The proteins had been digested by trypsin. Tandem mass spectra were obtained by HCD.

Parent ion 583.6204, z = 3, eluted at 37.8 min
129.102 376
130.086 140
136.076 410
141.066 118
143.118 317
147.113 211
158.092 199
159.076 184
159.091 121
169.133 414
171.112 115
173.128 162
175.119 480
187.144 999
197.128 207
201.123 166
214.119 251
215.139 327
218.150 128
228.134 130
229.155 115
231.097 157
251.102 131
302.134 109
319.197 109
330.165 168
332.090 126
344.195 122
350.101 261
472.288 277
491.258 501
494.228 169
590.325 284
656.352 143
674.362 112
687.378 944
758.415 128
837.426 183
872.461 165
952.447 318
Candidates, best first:
- DSM(+15.99)ITEALNAPVSTQR, probable, 90%
Elemental formula: C71H121N21O28S
Monoisotopic mass: 1747.8411 Da
Explained intensity: 33%
Bond coverage: 7 of 15
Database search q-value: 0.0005
Measured neutral mass: 1747.839 Da
Order taken from the database: D1-M3, I4-L8, S13-Q15
Peak identities:
ion	m/z
y(1)	175.119
y(4)	491.258
y(5)	590.325
y(6)	687.378
y(6)++	344.195
y(7)	758.415
y(8)	872.461
b(3)	350.101
y(1)-NH3	158.092
b(3)-H2O	332.090
int TEA	302.134